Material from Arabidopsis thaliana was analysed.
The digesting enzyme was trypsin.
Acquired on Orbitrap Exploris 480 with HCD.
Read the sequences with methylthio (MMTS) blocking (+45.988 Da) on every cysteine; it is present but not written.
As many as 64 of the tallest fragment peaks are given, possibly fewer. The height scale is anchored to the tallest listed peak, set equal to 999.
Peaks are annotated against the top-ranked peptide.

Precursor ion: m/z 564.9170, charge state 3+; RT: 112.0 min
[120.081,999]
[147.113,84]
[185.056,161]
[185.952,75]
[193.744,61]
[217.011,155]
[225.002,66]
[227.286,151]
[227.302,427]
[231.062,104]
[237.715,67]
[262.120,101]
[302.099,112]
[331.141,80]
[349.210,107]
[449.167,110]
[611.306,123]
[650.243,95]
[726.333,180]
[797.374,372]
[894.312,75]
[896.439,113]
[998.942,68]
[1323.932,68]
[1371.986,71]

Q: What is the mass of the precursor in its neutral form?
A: Multiplying (m/z − 1.00728) by 3 gives a neutral mass of 1691.729 Da.

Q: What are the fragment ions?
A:
imm(F)	120.08
y1	147.11
b2	231.06
int(FN)	262.12
b3	302.10
y3	349.21
b4	449.17
y5	611.31
b6	650.24
y6	726.33
y7	797.37
y8	896.44

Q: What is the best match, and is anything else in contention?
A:
  DDAFNSFVADFDTTK: very high